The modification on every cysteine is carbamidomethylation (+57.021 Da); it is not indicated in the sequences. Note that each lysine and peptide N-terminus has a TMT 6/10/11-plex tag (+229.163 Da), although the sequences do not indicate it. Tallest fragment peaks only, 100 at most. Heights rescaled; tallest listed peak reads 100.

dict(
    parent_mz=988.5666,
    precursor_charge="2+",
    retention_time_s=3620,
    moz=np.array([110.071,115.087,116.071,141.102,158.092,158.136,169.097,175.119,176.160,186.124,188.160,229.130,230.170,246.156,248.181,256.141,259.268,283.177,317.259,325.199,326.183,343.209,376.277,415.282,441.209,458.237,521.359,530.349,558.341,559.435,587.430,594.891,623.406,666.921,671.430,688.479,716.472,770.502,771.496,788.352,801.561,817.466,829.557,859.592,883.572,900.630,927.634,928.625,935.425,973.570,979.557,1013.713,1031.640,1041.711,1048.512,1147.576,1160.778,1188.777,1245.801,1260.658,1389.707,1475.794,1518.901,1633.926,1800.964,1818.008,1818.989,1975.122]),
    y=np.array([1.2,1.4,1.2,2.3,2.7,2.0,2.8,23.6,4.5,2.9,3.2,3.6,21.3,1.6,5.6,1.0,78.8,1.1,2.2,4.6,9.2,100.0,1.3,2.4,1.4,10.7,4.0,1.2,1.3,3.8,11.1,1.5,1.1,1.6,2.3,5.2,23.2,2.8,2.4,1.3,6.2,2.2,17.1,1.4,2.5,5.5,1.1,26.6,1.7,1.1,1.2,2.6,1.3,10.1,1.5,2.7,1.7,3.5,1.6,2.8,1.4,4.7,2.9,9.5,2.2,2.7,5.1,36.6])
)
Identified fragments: 175.12 [y1+]; 246.16 [y2+]; 343.21 [y3+]; 458.24 [y4+]; 788.35 [y8+]; 935.43 [y9+]; 1048.51 [y10+]; 1147.58 [y11+]; 1260.66 [y12+]; 1389.71 [y13+]; 587.43 [b1+]; 716.47 [b2+]; 829.56 [b3+]; 928.63 [b4+]; 1041.71 [b5+]; 1188.78 [b6+]; 1245.80 [b7+]; 623.41 [b7++]; 666.92 [b8++]; 1518.90 [b10+]; 1633.93 [b11+]; 817.47 [b11++]; 158.09 [y1-NH3+]; 229.13 [y2-NH3+]; 325.20 [y3-H2O+]; 326.18 [y3-NH3+]; 441.21 [y4-NH3+]; 559.44 [a1+]; 688.48 [a2+]; 801.56 [a3+]; 900.63 [a4+]; 1013.71 [a5+]; 1160.78 [a6+]; 979.56 [parent-H2O++]; 141.10 [int. PA-CO]; 169.10 [int. PA]; 230.17 [whole tag]
ID: KEIVIFGSADDPAR [99%]
Modified residues: only the fixed ones; Elemental formula: C83[13C]8H148N20[15N]2O26; Calculated monoisotopic mass: 1975.1144 Da; Share of listed intensity explained: 64%; Bond coverage: 12 of 13; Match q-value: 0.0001; Taxon: Bacillus subtilis

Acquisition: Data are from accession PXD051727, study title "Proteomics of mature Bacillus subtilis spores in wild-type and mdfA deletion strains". Sample origin: Bacillus subtilis PY79. Recorded for this sample: strain: PY79; material: mature spores; extract: high pH reversed-phase peptide fraction; fraction: 5. Peptides were produced with trypsin as the protease. The instrument used was Orbitrap Fusion.